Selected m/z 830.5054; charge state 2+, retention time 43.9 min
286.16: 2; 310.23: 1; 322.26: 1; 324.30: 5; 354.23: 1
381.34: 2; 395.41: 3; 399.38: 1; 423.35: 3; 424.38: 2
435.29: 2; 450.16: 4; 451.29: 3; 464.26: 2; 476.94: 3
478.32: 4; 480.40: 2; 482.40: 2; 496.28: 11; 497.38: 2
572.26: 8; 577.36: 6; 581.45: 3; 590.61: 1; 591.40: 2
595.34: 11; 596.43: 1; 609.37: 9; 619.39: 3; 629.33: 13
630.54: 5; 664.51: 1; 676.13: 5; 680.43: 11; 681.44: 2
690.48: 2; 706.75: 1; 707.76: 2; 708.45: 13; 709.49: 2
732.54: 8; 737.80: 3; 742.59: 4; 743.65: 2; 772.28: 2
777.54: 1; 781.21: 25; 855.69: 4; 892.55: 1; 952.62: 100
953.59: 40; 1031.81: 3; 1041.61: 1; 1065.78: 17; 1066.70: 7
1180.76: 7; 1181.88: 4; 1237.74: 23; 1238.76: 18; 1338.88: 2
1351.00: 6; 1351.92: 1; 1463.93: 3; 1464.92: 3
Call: VPLLGDIPLLGHLFR [high]
PTMs: none
Calculated mass: 1658.9872 Da
Precursor mass error: +5.4 ppm
Backbone bonds with an ion: 13 of 14
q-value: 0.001
Protein: General secretion pathway protein D (gspD, Q1D9E0)
Protein positions: 674-688
Order taken from the database: F14-R15
Fragment matches:
- 952.62: y8
- 953.59: y8 M+1
- 781.21: y14^2
- 1237.74: y11
- 1238.76: y11 M+1
- 1065.78: y9
- 708.45: b7
- 629.33: y5
- 680.43: a7
- 595.34: b6
- 732.54: y13^2
- 572.26: y4
- 1066.70: y9 M+1
- 1180.76: y10
- 1351.00: y12
- 577.36: b6-H2O
- 676.13: y12^2
- 742.59: y6
- 855.69: y7
- 1181.88: y10 M+1
- 619.39: y11^2
- 476.94: y8^2
- 1031.81: b10
- 423.35: b4
- 1464.92: y13 M+1
- 1463.93: y13
- 395.41: a4
- 690.48: b7-H2O
- 1338.88: b13
- 435.29: y3
- 709.49: b7 M+1
- 743.65: y6 M+1
- 1351.92: y12 M+1
- 322.26: y2
- 596.43: b6 M+1

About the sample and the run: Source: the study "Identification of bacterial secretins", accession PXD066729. Recorded for this sample: organism: Myxococcus xanthus; strain: DK1622; material: cell envelope. Proteolytic enzyme: trypsin. Precursors were fragmented using CID; instrument: LTQ Orbitrap Elite. Fragment masses are of low resolution, good to about 0.5 m/z.